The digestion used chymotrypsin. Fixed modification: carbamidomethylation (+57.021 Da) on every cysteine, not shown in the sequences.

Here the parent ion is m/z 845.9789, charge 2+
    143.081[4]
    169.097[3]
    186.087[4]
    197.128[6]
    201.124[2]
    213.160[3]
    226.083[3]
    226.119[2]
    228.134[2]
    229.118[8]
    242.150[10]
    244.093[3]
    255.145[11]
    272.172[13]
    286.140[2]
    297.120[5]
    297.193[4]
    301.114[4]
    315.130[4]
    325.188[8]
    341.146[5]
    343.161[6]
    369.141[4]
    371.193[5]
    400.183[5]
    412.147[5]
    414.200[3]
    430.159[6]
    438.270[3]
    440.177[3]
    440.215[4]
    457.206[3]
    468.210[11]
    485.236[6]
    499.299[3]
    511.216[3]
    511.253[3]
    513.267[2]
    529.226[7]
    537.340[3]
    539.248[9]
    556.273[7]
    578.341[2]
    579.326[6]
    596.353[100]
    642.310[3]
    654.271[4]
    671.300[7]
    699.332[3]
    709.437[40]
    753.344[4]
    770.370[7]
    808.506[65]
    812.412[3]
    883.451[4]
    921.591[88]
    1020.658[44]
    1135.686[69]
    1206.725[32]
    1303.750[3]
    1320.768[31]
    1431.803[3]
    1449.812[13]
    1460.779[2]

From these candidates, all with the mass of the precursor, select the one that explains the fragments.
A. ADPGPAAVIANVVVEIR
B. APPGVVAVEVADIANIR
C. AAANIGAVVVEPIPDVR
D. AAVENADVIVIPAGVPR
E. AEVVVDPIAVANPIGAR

D

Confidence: 0.99
Peak annotations:
- b2, 143.081
- internal-PA, 169.097
- internal-NA, 186.087
- internal-VP, 197.128
- internal-VE-CO, 201.124
- internal-VI, 213.160
- internal-EN-H2O, 226.083
- internal-PAG, 226.119
- internal-AGV, 228.134
- internal-VE, 229.118
- b3, 242.150
- internal-EN, 244.093
- y2-NH3, 255.145
- y2, 272.172
- internal-ADV, 286.140
- internal-ENA-H2O, 297.120
- internal-NAD, 301.114
- internal-ENA, 315.130
- internal-PAGV, 325.188
- internal-VEN, 343.161
- b4, 371.193
- internal-NADV, 400.183
- internal-AVEN, 414.200
- internal-ENAD, 430.159
- b5-NH3, 468.210
- b5, 485.236
- y5, 499.299
- b6-NH3, 539.248
- b6, 556.273
- y6-NH3, 579.326
- y6, 596.353
- b7-NH3, 654.271
- b7, 671.300
- y7, 709.437
- b8-NH3, 753.344
- b8, 770.370
- y8, 808.506
- b9, 883.451
- y9, 921.591
- y10, 1020.658
- y11, 1135.686
- y12, 1206.725
- y13-NH3, 1303.750
- y13, 1320.768
- y14-H2O, 1431.803
- y14, 1449.812